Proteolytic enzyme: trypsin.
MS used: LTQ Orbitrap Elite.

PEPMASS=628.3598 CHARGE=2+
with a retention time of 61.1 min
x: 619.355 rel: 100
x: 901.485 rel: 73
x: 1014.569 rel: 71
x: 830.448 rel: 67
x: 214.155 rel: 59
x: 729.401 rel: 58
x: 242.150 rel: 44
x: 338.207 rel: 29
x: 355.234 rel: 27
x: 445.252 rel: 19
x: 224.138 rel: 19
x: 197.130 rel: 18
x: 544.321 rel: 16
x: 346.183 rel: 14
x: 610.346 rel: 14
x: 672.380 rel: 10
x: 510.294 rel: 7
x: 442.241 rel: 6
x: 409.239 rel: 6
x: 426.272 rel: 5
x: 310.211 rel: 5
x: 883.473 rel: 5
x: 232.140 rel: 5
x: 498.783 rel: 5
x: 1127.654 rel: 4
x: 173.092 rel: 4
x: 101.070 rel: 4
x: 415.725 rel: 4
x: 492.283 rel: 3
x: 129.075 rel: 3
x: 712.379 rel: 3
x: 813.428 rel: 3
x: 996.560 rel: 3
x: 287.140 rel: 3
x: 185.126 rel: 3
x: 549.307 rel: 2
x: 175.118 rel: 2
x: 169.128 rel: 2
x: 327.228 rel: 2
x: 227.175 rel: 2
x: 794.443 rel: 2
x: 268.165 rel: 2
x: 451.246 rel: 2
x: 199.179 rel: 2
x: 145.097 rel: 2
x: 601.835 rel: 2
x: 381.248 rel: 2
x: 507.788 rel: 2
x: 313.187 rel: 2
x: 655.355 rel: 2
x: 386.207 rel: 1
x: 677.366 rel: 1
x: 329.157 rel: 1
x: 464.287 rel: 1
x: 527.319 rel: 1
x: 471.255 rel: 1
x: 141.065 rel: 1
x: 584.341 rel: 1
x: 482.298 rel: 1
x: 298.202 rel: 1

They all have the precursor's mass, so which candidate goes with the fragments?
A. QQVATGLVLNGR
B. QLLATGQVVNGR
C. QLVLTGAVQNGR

The answer is B. How many b and y ions match? 4 for A, 19 for B and 7 for C.

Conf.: 99%
Peak identities: 175.118 (y1), 232.140 (y2), 346.183 (y3), 445.252 (y4), 544.321 (y5), 672.380 (y6), 729.401 (y7), 830.448 (y8), 415.725 (y8++), 901.485 (y9), 451.246 (y9++), 1014.569 (y10), 507.788 (y10++), 1127.654 (y11), 242.150 (b2), 355.234 (b3), 426.272 (b4), 527.319 (b5), 584.341 (b6), 329.157 (y3-NH3), 655.355 (y6-NH3), 712.379 (y7-NH3), 813.428 (y8-NH3), 883.473 (y9-H2O), 442.241 (y9-H2O++), 996.560 (y10-H2O), 498.783 (y10-H2O++), 224.138 (b2-H2O), 338.207 (b3-NH3), 510.294 (b5-NH3), 794.443 (b8-NH3), 101.070 (a1), 214.155 (a2), 619.355 (p-H2O++), 145.097 (AT-CO internal), 173.092 (AT internal), 185.126 (LA internal), 199.179 (LL-CO internal), 227.175 (LL internal), 313.187 (VVN internal)